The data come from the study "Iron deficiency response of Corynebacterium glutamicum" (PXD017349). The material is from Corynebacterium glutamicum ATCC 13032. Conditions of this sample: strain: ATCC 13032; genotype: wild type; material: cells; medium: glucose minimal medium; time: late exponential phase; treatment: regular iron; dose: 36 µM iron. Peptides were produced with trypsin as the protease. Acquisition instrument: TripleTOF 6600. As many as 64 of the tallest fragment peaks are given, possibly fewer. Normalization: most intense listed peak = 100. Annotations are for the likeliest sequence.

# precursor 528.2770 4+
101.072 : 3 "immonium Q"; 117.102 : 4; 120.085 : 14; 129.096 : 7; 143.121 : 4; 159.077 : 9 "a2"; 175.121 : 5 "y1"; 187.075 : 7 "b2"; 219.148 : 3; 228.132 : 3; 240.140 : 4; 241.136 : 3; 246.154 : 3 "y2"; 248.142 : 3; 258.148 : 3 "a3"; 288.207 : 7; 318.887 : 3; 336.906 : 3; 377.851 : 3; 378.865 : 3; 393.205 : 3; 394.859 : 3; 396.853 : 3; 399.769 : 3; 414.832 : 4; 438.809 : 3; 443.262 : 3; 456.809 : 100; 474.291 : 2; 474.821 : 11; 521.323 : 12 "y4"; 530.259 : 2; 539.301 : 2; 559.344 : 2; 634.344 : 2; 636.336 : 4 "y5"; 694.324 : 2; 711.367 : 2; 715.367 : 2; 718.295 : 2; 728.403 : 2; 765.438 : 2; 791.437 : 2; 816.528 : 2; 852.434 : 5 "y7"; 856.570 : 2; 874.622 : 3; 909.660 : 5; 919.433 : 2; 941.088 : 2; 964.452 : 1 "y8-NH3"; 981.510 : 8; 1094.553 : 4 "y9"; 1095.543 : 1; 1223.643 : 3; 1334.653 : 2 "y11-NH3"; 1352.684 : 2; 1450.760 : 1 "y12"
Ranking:
1. DAVVQFVEKLESEDKFAR, 0.90
Molecular formula: C94H148N24O31
Calculated monoisotopic mass: 2109.0742 Da
Share of listed intensity explained: 20%
Bond coverage: 8 of 17
Taxon: Corynebacterium glutamicum
Observed mass: 2109.079 Da
Order not shown by the fragments: D1-A2, V3-F6, V7-K9, L10-E11, S12-E13, K15-F16